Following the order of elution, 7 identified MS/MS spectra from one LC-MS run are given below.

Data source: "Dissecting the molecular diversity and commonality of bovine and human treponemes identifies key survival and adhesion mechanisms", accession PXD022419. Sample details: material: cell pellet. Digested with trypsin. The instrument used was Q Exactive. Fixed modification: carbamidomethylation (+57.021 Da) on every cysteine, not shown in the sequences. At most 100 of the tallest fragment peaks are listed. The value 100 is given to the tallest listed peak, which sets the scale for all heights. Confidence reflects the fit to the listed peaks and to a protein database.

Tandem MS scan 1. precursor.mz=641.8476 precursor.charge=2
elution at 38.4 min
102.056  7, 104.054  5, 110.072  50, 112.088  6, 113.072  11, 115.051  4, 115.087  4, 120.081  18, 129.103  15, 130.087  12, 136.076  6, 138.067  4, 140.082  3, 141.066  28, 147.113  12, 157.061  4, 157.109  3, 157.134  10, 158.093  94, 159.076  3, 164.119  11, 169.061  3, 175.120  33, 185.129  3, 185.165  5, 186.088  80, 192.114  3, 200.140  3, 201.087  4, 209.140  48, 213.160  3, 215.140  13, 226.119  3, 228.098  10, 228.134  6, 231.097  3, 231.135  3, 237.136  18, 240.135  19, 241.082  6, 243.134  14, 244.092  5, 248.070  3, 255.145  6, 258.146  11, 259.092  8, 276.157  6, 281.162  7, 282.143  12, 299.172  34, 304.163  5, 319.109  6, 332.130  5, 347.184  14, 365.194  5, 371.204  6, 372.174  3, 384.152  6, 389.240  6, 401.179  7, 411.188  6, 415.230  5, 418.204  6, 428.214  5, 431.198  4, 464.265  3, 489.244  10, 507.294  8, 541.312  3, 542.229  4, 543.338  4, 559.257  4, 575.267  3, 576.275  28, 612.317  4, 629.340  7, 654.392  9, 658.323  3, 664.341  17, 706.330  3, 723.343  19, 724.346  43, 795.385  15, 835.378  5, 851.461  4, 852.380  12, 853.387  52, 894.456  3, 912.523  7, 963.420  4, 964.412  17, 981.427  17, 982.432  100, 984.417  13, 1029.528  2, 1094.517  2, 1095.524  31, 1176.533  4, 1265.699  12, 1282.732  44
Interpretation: HVQVAEMVLEK, very strong, 99%
Calculated mass: 1281.6751 Da
Assignments:
  102.056 imm E
  104.054 imm M
  110.072 imm H
  129.103 y1-H2O
  130.087 y1-NH3
  147.113 y1
  209.140 a2
  237.136 b2
  258.146 y2-H2O
  276.157 y2
  347.184 b3-H2O
  365.194 b3
  389.240 y3
  464.265 b4
  664.341 b6
  795.385 b7
  894.456 b8
  1029.528 y9-NH3
Likely interfering peptide: NAIEEFSANER, charge 2, m/z 640.30; its peaks: y1 175.120, b2 186.088, b3 299.172, y2 304.163, y3 418.204, b4 428.214, y4 489.244, y5 576.275, y6 723.343, y8 981.427, y9 1094.517

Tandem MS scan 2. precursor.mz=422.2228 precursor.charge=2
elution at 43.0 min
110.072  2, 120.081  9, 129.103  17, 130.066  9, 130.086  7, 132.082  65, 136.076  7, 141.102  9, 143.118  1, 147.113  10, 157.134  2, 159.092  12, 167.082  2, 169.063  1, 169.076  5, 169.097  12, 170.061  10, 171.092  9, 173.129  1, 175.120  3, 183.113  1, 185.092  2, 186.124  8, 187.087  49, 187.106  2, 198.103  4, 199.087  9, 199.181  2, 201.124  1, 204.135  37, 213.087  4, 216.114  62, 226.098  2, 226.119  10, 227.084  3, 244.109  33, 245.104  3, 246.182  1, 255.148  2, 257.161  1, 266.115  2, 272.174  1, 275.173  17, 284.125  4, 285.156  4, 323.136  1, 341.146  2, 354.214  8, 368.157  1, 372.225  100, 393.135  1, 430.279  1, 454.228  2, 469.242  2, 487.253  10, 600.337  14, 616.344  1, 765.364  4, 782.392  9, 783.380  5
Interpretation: GWLDPAGK, very strong, 99%
Calculated mass: 842.4287 Da
Protein match: Oligopeptidase F (HMPREF9195_00828, A0AA87NN43)
Assignments:
  129.103 y1-H2O
  130.086 y1-NH3
  141.102 int(PA-CO)
  147.113 y1
  159.092 imm W
  169.097 int(PA)
  185.092 int(DP-CO)
  186.124 y2-H2O
  187.106 y2-NH3
  204.135 y2
  213.087 int(DP)
  216.114 a2
  226.098 b2-H2O
  226.119 int(PAG)
  244.109 b2
  257.161 y3-H2O
  275.173 y3
  284.125 int(DPA)
  341.146 int(DPAG)
  354.214 y4-H2O
  372.225 y4
  469.242 y5-H2O
  487.253 y5
  600.337 y6

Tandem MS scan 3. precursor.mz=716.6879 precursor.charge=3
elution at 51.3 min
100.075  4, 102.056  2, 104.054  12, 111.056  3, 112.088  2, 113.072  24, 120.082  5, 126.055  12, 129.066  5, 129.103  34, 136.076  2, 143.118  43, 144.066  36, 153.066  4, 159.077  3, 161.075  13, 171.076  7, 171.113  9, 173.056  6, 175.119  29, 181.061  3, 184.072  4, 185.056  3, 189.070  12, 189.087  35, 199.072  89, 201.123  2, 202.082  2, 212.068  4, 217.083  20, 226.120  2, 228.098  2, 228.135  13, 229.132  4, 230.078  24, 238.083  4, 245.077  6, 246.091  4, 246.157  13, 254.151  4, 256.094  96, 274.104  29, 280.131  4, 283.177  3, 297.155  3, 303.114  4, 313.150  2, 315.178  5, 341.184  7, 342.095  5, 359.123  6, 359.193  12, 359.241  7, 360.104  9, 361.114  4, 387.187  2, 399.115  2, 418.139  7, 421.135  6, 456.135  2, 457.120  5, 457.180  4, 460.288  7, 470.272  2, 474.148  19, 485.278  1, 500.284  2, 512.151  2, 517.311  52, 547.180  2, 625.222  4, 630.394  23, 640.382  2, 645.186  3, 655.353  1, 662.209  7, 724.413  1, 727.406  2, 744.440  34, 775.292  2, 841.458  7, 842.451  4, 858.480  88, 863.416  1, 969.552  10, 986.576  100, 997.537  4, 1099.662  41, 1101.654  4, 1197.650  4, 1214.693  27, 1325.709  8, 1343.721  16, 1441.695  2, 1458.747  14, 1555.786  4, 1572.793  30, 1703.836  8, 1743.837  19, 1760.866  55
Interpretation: DTGIGMNDEDIKNNLGTIAR at M+1, strong, 90%
Calculated mass: 2146.0324 Da
Assignments:
  102.056 imm E
  104.054 imm M
  112.088 imm R-NH3
  143.118 int(GI-CO)
  159.077 int(TG)
  161.075 int(GM-CO)
  171.113 int(GI)
  175.119 y1
  189.070 int(GM)
  189.087 a2
  199.072 b2-H2O
  202.082 int(ND-CO)
  217.083 b2
  228.135 int(NL)
  229.132 y2-NH3
  230.078 int(ND)
  245.077 int(DE)
  246.091 int(MN)
  246.157 y2
  256.094 b3-H2O
  274.104 b3
  303.114 int(GMN)
  342.095 int(DED-H2O)
  359.123 int(NDE)
  359.193 a4
  359.241 y3
  360.104 int(DED)
  387.187 b4
  418.139 int(GMND)
  460.288 y4
  470.272 int(IKNN)
  474.148 int(NDED)
  485.278 y9-NH3^2
  500.284 y5-NH3
  517.311 y5
  630.394 y6
  727.406 y7-NH3
  744.440 y7
  841.458 y8-NH3
  858.480 y8
  969.552 y9-NH3
  986.576 y9
  1099.662 y10
  1197.650 y11-NH3
  1214.693 y11
  1325.709 y12-H2O
  1343.721 y12
  1458.747 y13
  1555.786 y14-NH3
  1572.793 y14
  1703.836 y15
  1743.837 y16-NH3
  1760.866 y16

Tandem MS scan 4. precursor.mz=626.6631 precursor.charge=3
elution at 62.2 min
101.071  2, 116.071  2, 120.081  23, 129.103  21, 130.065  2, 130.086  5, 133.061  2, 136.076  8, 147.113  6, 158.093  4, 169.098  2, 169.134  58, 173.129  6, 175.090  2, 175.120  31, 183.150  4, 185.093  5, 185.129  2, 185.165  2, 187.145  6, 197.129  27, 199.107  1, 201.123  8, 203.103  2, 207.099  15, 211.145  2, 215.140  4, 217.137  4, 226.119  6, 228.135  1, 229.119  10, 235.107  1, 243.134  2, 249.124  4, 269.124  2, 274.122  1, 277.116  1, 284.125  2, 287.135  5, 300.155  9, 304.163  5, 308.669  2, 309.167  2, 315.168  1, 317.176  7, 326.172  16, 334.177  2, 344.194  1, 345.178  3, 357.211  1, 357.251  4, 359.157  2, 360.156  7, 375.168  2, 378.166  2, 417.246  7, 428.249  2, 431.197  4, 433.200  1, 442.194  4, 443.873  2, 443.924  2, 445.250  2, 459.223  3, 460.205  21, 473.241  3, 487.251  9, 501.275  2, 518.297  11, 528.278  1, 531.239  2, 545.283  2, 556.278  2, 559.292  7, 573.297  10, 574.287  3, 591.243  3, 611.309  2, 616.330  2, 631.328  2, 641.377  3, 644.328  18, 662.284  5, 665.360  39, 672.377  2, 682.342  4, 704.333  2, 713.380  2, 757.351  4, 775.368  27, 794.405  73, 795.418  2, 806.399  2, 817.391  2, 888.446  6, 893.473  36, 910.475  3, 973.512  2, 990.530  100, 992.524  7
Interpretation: TDKDIAMIPVEFTIER, very strong, 99%
Calculated mass: 1876.9605 Da
Protein match: DUF4878 domain-containing protein (HMPREF9195_01816, A0AA87TED2)
Assignments:
  120.081 imm F
  158.093 y1-NH3
  169.134 int(PV-CO)
  175.120 y1
  183.150 int(IP-CO)
  185.129 int(IA)
  187.145 int(TI-CO)
  197.129 int(PV)
  201.123 int(DI-CO)
  211.145 int(IP)
  215.140 int(TI)
  229.119 int(DI)
  243.134 int(IE)
  249.124 int(FT)
  277.116 int(EF)
  287.135 y2-NH3
  300.155 int(DIA)
  304.163 y2
  326.172 int(PVE)
  345.178 b3
  359.157 int(DKD)
  360.156 int(EFT-H2O)
  378.166 int(EFT)
  417.246 y3
  428.249 int(KDIA)
  431.197 int(DIAM)
  442.194 b4-H2O
  460.205 b4
  473.241 int(PVEF)
  487.251 y8-NH3^2
  501.275 y4-NH3
  518.297 y4
  573.297 b5
  574.287 int(PVEFT)
  616.330 a6
  644.328 b6
  665.360 y5
  757.351 b7-H2O
  775.368 b7
  794.405 y6
  888.446 b8
  893.473 y7
  973.512 y8-NH3
  990.530 y8

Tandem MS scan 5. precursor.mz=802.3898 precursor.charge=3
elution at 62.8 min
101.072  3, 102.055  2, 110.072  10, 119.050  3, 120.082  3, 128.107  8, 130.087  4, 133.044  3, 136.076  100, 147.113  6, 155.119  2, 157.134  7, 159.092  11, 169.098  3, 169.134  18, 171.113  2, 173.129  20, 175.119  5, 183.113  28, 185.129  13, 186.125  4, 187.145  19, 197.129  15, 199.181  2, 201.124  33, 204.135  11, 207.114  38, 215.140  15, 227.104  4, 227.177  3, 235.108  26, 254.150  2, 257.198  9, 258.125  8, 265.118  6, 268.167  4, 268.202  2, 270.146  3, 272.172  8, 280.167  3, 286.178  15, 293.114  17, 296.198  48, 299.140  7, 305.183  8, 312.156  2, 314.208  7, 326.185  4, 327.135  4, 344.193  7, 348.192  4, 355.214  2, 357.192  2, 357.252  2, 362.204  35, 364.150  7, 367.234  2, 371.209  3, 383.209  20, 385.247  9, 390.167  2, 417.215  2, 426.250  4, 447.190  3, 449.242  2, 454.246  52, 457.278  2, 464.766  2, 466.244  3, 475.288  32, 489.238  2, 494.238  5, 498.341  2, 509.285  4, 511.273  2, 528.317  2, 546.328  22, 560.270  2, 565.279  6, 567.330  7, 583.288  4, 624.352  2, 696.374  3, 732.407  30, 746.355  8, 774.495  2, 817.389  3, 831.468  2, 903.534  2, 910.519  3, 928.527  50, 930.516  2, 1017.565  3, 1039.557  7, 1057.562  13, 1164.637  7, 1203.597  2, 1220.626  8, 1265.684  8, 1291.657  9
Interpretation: AYYYEEPSHTFNEYLLIPR, very strong, 99%
Calculated mass: 2404.1376 Da
Protein match: Inosine-5'-monophosphate dehydrogenase (HMPREF9195_00838, A0AA87TFB7)
Assignments:
  102.055 imm E
  110.072 imm H
  120.082 imm F
  136.076 imm Y
  175.119 y1
  207.114 a2
  235.108 b2
  272.172 y2
  498.341 y4
  509.285 y8^2
  624.352 y10-H2O^2
  774.495 y6
  903.534 y7
  1017.565 y8
  1164.637 y9
  1265.684 y10
Likely interfering peptide: VTIAYEPVWAIGTGK, charge 2, m/z 802.94; its peaks: y1 147.113, b2 201.124, y2 204.135, y3 305.183, b3 314.208, y4 362.204, b4 385.247, y5 475.288, y6 546.328, y7 732.407, y8 831.468, y9 928.527, y10 1057.562, y11 1220.626

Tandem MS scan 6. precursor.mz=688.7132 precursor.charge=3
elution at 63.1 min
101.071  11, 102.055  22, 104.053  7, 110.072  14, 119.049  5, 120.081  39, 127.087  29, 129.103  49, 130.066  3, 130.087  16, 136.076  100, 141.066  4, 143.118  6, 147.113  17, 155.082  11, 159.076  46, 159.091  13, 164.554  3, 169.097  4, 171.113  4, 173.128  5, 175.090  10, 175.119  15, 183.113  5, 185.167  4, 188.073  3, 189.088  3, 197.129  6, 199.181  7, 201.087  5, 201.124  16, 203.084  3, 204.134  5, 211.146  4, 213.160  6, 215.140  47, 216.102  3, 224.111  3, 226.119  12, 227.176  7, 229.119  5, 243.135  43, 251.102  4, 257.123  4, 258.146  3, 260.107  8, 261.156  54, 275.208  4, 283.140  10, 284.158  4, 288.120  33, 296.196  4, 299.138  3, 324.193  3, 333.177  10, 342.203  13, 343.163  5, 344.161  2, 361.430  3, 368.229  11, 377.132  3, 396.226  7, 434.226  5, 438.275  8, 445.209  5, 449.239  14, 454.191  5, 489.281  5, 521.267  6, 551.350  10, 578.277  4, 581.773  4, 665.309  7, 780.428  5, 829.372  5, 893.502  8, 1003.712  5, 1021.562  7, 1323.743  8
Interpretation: SAELLEVTSIQLNDLYKK, very strong, 99%
Calculated mass: 2063.1150 Da
Protein match: Uncharacterized protein (HMPREF9195_00429, A0AA87NTM1)
Assignments:
  101.071 imm Q
  102.055 imm E
  129.103 y1-H2O
  130.087 y1-NH3
  136.076 imm Y
  141.066 b2-H2O
  147.113 y1
  159.076 b2
  275.208 y2
  288.120 b3
  324.193 int(LEV-H2O)
  342.203 int(LEV)
  343.163 int(LND)
  438.275 y3
  551.350 y4
  780.428 y6
  893.502 y7
  1021.562 y8

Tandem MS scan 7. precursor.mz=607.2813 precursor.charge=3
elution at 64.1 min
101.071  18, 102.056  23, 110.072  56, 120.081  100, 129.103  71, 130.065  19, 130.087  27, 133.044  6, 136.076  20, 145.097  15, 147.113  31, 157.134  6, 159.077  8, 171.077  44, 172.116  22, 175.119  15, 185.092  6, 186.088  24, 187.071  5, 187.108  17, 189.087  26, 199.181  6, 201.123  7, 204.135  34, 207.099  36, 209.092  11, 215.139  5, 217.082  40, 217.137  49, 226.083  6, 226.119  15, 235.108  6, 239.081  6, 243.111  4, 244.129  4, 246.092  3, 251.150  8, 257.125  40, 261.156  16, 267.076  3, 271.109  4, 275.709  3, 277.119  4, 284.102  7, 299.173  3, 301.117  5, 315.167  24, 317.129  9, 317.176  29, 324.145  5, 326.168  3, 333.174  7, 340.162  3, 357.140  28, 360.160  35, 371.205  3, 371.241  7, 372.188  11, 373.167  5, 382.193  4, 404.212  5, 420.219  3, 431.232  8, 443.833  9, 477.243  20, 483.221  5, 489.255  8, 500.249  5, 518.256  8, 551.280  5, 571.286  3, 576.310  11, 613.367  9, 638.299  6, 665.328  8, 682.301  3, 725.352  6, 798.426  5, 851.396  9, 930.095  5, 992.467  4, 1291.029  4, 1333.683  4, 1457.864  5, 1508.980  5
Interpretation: TDANMLHWWFEQNK, strong, 90%
Calculated mass: 1818.8148 Da
Protein match: BIG2 domain-containing protein (HMPREF9195_00010, A0AA87TFW0)
Assignments:
  101.071 imm Q
  102.056 imm E
  110.072 imm H
  120.081 imm F
  129.103 y1-H2O
  130.087 y1-NH3
  147.113 y1
  189.087 a2
  217.082 b2
  244.129 y2-NH3
  261.156 y2
  301.117 int(DAN)
  317.129 int(ANM)
  371.205 y3-H2O
  372.188 y3-NH3
  382.193 int(MLH)
  500.249 y4-H2O
  518.256 y4
  665.328 y5
  851.396 y6